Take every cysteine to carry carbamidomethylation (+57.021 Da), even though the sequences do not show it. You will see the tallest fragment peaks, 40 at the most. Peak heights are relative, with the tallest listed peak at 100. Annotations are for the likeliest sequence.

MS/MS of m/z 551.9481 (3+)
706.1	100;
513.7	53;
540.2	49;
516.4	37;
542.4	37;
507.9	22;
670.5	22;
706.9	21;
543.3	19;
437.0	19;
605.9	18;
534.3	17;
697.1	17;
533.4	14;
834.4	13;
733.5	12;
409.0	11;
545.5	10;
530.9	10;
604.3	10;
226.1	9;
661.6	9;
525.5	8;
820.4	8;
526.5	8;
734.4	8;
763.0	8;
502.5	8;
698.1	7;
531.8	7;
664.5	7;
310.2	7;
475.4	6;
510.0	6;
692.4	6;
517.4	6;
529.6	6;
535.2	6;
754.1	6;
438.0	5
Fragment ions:
226.1 → b2-H2O
475.4 → y4
513.7 → y13 3+
604.3 → y5
605.9 → y10 2+
661.6 → y11-H2O 2+
670.5 → y11 2+
692.4 → b6
697.1 → y12-H2O 2+
706.1 → y12 2+
733.5 → y6
820.4 → b7
834.4 → y7
Proposed peptide: DKAETFKTEELQSK
Conf.: 0.99
Calculated monoisotopic mass: 1652.8257 Da
Precursor mass error: -2.0 ppm
Share of listed intensity explained: 43%
Bonds covered: 9 of 13
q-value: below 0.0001
Measured neutral mass: 1652.822 Da
Order taken from the database: T5-F6, L11-K14

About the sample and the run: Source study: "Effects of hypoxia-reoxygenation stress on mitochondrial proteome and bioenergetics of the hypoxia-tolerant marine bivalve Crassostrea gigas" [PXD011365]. The material is from Magallana gigas. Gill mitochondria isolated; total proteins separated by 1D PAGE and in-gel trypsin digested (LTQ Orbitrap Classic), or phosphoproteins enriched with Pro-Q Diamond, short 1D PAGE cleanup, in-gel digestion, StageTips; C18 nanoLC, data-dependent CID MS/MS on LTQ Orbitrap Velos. Conditions of this sample: material: gill mitochondria; extract: phosphoprotein-enriched mitochondrial proteins. enzyme=trypsin. Fragment masses are of low resolution, good to about 0.5 m/z.